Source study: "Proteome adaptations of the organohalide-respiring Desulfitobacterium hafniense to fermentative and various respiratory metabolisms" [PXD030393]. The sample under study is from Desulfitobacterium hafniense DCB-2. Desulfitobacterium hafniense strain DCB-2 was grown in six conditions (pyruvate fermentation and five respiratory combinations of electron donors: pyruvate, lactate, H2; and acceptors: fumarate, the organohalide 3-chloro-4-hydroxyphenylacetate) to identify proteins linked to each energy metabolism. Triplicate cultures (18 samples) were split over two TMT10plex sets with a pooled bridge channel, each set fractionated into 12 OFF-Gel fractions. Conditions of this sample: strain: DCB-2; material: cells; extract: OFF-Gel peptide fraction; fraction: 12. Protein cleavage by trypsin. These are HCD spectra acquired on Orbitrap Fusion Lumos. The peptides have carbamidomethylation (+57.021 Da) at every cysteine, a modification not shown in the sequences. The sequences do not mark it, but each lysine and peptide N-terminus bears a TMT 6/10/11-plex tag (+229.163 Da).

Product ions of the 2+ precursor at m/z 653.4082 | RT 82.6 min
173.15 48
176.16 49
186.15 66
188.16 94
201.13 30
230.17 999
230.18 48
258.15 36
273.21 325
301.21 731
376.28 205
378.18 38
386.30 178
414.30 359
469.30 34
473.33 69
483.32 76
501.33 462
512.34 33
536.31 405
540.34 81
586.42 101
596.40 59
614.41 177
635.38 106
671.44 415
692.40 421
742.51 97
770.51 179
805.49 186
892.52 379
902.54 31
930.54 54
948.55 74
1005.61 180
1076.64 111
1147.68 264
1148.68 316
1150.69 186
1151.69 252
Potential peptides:
1. AISLGVCK (very high)
Mods: only the fixed ones
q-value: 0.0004
Protein: Fructose-1,6-bisphosphate aldolase, class II (Dhaf_4839, B8FZ82)
Location: 221-228
Taxon: Desulfitobacterium hafniense
Peaks accounted for:
- y1, 376.28
- y2, 536.31
- y3, 635.38
- y4, 692.40
- y5, 805.49
- y6, 892.52
- y7, 1005.61
- b1, 301.21
- b2, 414.30
- b3, 501.33
- b4, 614.41
- b5, 671.44
- b6, 770.51
- b7, 930.54
- b3-18, 483.32
- b4-18, 596.40
- a1, 273.21
- a2, 386.30
- a3, 473.33
- a4, 586.42
- a6, 742.51
- a7, 902.54
- int(IS), 201.13
- int(SLG), 258.15
- cleaved tag, 230.17